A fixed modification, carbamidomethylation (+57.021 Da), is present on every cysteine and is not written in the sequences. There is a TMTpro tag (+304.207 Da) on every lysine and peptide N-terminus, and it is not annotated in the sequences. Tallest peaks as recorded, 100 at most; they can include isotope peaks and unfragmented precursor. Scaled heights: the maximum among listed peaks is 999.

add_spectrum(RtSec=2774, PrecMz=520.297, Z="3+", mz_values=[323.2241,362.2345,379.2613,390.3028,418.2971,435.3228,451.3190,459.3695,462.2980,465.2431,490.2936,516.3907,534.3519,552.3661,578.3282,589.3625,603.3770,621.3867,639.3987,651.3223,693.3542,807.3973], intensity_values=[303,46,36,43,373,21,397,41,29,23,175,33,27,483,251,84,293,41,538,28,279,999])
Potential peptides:
* LCDNLSTK, 99%
PTMs: only the fixed ones
Formula: C54[13C]14H117N13[15N]4O21S
Calculated mass: 1557.8682 Da
Bonds covered: 7 of 7
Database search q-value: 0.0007
Neutral mass: 1557.869 Da
Residues whose order the peaks leave open: none
Fragment annotation: 807.3973 b4 | 639.3987 y3 | 552.3661 y2 | 451.3190 y1 | 418.2971 b1 | 693.3542 b3 | 578.3282 b2 | 390.3028 a1 | 621.3867 y3-18 | 534.3519 y2-18

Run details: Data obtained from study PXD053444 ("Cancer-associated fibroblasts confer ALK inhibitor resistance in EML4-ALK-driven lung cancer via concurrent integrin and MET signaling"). Sample from Homo sapiens. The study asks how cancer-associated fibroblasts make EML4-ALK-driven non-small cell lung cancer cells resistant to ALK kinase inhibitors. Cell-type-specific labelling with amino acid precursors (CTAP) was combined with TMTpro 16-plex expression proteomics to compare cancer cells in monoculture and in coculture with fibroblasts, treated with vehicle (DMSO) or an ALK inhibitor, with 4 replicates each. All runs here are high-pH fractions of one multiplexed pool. Sample details: run type: fraction series; extract: whole proteome (no phospho-enrichment); tmt channels: vehicle (DMSO) or ALK inhibitor (AL1), monoculture or coculture with fibroblasts, 4 replicates each; fraction: 17. Proteins were digested with trypsin. Note that the instrument was Q Exactive.